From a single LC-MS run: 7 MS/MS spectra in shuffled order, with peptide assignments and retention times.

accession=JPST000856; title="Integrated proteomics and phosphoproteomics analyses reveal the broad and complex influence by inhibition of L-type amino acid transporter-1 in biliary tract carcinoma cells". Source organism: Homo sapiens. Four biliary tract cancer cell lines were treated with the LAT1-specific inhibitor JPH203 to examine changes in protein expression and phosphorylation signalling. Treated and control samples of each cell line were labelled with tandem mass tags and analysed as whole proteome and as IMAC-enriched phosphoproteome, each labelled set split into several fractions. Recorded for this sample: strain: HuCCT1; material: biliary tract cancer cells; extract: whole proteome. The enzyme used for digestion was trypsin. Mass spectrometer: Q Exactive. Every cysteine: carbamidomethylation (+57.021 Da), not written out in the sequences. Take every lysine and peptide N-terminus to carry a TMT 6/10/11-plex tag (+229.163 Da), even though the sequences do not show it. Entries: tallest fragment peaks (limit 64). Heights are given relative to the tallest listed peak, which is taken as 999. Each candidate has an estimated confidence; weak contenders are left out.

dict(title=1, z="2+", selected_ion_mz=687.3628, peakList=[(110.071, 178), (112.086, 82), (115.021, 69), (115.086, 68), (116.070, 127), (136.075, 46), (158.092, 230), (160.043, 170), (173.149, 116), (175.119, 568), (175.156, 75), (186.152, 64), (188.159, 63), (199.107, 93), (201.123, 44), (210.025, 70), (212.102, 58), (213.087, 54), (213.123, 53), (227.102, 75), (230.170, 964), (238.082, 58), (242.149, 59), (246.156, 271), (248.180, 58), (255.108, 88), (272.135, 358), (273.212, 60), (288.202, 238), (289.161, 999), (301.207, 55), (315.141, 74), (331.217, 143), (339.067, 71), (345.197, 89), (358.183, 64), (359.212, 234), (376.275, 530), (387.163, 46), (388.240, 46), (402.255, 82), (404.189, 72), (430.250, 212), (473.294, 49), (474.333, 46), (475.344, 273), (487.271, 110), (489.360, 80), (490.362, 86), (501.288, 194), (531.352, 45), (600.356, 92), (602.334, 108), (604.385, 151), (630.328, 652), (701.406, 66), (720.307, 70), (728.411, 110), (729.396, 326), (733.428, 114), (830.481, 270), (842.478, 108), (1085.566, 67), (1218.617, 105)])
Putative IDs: {"EAAEVLQN(deam)NR": "99%"}
Matched peaks:
112.086  immonium R-17
158.092  y1-17
175.119  y1
230.170  intact tag
242.149  int(LQ)
272.135  y2-17
289.161  y2
331.217  a1
359.212  b1
387.163  y3-17
402.255  a2
404.189  y3
430.250  b2
473.294  a3
501.288  b3
602.334  a4
630.328  b4
701.406  a5
729.396  b5
842.478  b6
1085.566  b8
tR = 61.3 min

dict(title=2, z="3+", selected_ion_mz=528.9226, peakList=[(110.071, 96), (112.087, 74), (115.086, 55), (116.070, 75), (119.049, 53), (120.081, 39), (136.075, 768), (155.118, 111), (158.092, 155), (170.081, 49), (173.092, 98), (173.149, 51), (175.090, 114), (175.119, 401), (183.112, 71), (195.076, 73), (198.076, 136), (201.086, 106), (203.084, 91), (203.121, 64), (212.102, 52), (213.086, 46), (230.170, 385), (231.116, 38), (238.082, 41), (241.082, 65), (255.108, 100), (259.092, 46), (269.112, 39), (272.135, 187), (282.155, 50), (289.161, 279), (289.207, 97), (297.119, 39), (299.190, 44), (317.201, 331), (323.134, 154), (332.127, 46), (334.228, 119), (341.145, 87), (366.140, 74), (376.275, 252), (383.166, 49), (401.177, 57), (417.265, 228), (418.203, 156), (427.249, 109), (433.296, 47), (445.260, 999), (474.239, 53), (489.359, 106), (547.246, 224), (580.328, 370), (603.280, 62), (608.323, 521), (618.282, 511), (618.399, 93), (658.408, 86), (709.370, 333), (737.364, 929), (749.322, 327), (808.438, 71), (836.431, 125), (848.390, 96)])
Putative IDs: {"SQYEVMAEQ(deam)NR": "98%"}
Matched peaks:
112.087  immonium R-17
136.075  immonium Y
158.092  y1-17
173.092  int(AE-28)
175.090  int(MA-28)
175.119  y1
201.086  int(AE)
203.084  int(MA)
203.121  int(VM-28)
230.170  intact tag
231.116  int(VM)
241.082  int(EQ(deam)-18)
259.092  int(EQ(deam))
272.135  y2-17
289.161  y2
289.207  a1
317.201  b1
332.127  int(MAE)
401.177  y3-17
417.265  a2
418.203  y3
427.249  b2-18
445.260  b2
547.246  y4
580.328  a3
608.323  b3
618.282  y5
709.370  a4
737.364  b4
749.322  y6
808.438  a5
836.431  b5
848.390  y7
tR = 72.1 min

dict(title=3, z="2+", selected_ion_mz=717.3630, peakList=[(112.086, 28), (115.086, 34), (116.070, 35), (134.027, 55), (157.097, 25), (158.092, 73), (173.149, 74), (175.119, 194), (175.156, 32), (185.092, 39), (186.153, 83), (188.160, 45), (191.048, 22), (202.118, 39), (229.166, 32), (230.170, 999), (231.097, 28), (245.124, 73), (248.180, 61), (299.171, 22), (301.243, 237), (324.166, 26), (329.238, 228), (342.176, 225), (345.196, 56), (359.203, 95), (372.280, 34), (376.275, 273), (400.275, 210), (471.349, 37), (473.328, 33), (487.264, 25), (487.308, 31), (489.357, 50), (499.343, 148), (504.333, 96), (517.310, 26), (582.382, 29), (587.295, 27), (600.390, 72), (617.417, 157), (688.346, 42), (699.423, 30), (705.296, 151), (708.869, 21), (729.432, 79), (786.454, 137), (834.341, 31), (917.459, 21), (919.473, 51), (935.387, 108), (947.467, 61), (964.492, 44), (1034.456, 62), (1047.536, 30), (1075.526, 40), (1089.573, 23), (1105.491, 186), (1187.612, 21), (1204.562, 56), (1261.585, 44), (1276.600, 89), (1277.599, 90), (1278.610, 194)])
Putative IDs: {"VAVTEGCQ(deam)PSR": "85%"}
Matched peaks:
112.086  immonium R-17
157.097  int(PS-28)
158.092  y1-17
175.119  y1
185.092  int(PS)
230.170  intact tag
231.097  int(TE)
245.124  y2-17
301.243  a1
329.238  b1
342.176  y3-17
359.203  y3
372.280  a2
400.275  b2
471.349  a3
499.343  b3
582.382  b4-18
600.390  b4
705.296  y6
729.432  b5
786.454  b6
834.341  y7
935.387  y8
1034.456  y9
1047.536  a8
1075.526  b8
1105.491  y10
tR = 59.3 min

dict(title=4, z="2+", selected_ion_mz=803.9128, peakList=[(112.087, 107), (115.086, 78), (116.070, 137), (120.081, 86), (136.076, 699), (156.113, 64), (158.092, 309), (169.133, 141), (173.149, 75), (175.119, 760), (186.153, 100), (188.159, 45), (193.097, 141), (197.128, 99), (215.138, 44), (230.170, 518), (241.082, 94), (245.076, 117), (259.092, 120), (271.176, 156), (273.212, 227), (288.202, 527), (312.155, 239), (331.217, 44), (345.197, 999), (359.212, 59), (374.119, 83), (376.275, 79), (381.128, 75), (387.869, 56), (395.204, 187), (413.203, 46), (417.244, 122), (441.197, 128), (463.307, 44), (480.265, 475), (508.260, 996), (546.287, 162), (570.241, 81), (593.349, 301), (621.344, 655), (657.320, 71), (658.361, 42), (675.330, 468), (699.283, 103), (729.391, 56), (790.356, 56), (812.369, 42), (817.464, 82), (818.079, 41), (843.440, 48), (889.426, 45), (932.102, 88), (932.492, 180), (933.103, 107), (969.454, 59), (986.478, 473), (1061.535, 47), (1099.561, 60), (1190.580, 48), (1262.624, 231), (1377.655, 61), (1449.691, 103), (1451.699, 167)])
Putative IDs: {"DYIPVDQ(deam)EELR": "99%"}
Matched peaks:
112.087  immonium R-17
136.076  immonium Y
158.092  y1-17
169.133  int(PV-28)
175.119  y1
197.128  int(PV)
230.170  intact tag
241.082  int(Q(deam)E-18)
245.076  int(DQ(deam))
259.092  int(Q(deam)E)
271.176  y2-17
288.202  y2
312.155  int(PVD)
345.197  b1
374.119  int(DQ(deam)E)
417.244  y3
441.197  int(PVDQ(deam))
480.265  a2
508.260  b2
546.287  y4
570.241  int(PVDQ(deam)E)
593.349  a3
621.344  b3
657.320  y5-18
675.330  y5
699.283  int(PVDQ(deam)EE)
790.356  y6
817.464  b5
889.426  y7
932.492  b6
969.454  y8-17
986.478  y8
1061.535  b7
1099.561  y9
1190.580  b8
1262.624  y10
tR = 96.4 min

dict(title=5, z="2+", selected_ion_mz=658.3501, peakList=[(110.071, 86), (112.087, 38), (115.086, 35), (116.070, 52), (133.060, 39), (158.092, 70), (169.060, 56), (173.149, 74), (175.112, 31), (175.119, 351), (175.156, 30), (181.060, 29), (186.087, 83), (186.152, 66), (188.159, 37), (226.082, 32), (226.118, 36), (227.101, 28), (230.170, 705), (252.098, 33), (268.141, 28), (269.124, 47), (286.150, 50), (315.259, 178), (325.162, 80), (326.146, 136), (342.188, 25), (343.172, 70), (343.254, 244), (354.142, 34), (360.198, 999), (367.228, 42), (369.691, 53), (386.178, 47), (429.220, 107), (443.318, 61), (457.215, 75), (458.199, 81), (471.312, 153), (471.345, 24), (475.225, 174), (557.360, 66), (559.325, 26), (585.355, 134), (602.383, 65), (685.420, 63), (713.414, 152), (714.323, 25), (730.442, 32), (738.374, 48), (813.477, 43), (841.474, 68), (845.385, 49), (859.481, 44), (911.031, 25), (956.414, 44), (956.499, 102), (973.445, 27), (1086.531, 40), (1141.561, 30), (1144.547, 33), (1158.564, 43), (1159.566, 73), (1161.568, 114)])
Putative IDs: {"LQNQQN(deam)GQR": "99%"}
Matched peaks:
112.087  immonium R-17
158.092  y1-17
175.119  y1
186.087  int(GQ)
230.170  intact tag
286.150  y2-17
315.259  a1
342.188  y3-18
343.172  y3-17
343.254  b1
360.198  y3
443.318  a2
457.215  y4-18
458.199  y4-17
471.312  b2
475.225  y4
557.360  a3
585.355  b3
685.420  a4
713.414  b4
714.323  y6-17
813.477  a5
841.474  b5
845.385  y7
956.414  y8-17
956.499  b6
973.445  y8
tR = 38.3 min

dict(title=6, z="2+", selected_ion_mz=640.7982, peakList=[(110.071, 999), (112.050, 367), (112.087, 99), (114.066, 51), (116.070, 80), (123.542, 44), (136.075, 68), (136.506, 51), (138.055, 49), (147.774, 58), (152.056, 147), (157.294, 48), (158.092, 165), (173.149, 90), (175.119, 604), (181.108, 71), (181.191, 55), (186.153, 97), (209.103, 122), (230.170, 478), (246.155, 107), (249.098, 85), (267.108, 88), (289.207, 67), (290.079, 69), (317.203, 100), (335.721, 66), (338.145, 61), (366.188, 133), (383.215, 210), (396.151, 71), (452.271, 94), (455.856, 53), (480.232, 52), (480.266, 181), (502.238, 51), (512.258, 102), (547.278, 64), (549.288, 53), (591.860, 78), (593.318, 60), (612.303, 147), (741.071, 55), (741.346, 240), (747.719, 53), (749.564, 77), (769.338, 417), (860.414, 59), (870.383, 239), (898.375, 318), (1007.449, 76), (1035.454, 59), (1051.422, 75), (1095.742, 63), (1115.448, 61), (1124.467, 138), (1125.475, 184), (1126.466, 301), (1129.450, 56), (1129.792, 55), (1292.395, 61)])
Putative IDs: {"SYCEEHAR": "99%"}
Matched peaks:
110.071  immonium H
112.087  immonium R-17
136.075  immonium Y
158.092  y1-17
175.119  y1
181.108  int(HA-28)
209.103  int(HA)
230.170  intact tag
246.155  y2
249.098  int(EH-18)
267.108  int(EH)
289.207  a1
290.079  int(CE)
317.203  b1
338.145  int(EHA)
366.188  y3-17
383.215  y3
396.151  int(EEH)
452.271  a2
480.266  b2
512.258  y4
612.303  a3
741.346  a4
769.338  b4
870.383  a5
898.375  b5
tR = 35.7 min

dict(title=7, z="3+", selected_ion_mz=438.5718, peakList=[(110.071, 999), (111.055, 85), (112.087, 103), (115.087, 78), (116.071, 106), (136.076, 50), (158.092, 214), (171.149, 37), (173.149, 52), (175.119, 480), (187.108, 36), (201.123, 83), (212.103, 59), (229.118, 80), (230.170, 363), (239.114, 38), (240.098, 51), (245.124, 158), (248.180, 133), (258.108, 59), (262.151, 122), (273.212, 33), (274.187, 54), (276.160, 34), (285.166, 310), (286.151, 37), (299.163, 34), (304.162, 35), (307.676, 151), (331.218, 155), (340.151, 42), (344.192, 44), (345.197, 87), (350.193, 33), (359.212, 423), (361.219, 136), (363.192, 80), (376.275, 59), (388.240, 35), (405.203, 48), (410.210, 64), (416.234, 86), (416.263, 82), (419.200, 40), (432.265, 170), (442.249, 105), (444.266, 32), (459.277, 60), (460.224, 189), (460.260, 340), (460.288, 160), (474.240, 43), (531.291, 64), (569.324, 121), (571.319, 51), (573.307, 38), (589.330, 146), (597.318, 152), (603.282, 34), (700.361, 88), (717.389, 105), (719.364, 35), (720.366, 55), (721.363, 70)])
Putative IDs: {"ETHQQ(deam)VVSR": "99%"}
Matched peaks:
110.071  immonium H
112.087  immonium R-17
158.092  y1-17
175.119  y1
187.108  int(VS)
201.123  int(Q(deam)V-28)
229.118  int(Q(deam)V)
230.170  intact tag
239.114  int(TH)
245.124  y2-17
258.108  int(QQ(deam))
262.151  y2
299.163  b3^2
331.218  a1
344.192  y3-17
350.193  y6-18^2
359.212  b1
361.219  y3
363.192  b4^2
419.200  b5-17^2
432.265  a2
442.249  b2-18
460.260  b2
460.288  y4
569.324  a3
571.319  y5-18
589.330  y5
597.318  b3
700.361  y6-17
717.389  y6
tR = 35.6 min